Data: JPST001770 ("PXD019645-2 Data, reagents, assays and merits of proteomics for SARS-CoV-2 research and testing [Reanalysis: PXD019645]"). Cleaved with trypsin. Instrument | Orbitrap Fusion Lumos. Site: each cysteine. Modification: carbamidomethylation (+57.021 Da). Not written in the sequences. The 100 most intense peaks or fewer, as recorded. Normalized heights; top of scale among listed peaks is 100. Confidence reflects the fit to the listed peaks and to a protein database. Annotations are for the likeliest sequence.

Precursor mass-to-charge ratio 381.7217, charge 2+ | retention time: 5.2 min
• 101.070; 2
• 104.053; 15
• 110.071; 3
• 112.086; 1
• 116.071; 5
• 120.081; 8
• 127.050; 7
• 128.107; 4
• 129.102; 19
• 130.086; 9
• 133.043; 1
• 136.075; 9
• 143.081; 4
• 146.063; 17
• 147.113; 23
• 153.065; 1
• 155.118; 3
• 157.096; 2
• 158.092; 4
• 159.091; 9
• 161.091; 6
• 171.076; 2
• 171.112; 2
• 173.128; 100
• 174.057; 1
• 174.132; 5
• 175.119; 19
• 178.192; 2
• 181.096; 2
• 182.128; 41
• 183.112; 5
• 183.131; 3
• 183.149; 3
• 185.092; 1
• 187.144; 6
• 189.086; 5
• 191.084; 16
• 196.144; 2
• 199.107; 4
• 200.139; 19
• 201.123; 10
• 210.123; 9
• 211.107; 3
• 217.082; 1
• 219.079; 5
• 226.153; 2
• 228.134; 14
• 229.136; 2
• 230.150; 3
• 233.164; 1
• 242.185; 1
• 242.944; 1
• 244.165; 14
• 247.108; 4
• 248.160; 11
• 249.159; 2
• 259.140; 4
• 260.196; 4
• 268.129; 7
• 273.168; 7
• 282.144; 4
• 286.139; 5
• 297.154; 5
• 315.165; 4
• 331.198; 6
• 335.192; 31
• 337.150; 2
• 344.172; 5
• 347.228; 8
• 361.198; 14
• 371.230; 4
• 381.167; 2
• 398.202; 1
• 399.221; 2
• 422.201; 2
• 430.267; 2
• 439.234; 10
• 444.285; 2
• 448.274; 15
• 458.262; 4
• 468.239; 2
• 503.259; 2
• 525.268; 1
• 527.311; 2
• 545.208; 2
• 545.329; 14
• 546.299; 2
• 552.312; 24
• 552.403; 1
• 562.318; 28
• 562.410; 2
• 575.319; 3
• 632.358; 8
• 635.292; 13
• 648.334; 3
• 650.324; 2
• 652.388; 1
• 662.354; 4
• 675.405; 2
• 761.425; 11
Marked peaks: y1-H2O 129.102, y1-NH3 130.086, y1 147.113, a2 173.128, a2 M+1 174.132, b2-H2O 183.112, b2 201.123, y2-H2O 230.150, y2 248.160, b3-H2O 297.154, b3 315.165, y3 335.192, y4-H2O 430.267, y4 448.274, y5 562.318, y6 675.405
Top candidate: SLNISTK
Match probability: 0.95
Modified residues: none; Chemical formula: C32H59N9O12; Monoisotopic mass: 761.4283 Da; Precursor mass error: +0.7 ppm; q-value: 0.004; Neutral mass: 761.429 Da; Order taken from the database: none